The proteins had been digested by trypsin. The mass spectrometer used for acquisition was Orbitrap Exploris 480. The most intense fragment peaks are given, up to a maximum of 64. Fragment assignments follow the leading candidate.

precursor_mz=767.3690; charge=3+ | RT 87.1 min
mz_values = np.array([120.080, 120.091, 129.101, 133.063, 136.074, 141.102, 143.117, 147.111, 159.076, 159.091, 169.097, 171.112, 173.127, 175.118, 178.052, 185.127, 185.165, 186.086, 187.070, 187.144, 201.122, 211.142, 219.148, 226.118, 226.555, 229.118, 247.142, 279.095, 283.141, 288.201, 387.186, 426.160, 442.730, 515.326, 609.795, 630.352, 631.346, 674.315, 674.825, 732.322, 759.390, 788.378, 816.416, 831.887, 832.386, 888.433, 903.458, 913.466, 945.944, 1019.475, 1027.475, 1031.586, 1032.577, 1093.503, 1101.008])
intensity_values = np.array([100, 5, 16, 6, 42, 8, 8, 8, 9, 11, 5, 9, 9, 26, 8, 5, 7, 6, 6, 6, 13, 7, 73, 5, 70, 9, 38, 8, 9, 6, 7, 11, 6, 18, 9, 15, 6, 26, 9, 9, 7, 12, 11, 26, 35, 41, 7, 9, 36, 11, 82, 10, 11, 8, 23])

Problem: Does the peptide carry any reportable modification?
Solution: No.

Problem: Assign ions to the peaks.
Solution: {"imm. F": 120.080, "y17^2": 1027.475, "a2": 219.148, "imm. Y": 136.074, "y15^2": 888.433, "b2": 247.142, "y16^2": 945.944, "y14^2 M+1": 832.386, "y1": 175.118, "y14^2": 831.887, "y11^2": 674.315, "y18^2": 1101.008, "y4": 515.326, "y5": 630.352, "LS internal": 201.122, "y13^2": 788.378, "y7": 816.416, "DA-CO internal": 159.076, "y10^2": 609.795, "DL internal": 229.118, "LS-CO internal": 173.127, "YD internal": 279.095, "DA internal": 187.070}

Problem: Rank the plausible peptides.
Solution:
1. VFYDLSIDEMRDADDLINR [firm]

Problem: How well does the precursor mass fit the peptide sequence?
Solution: Theoretical m/z 767.3670; mass error +2.7 ppm.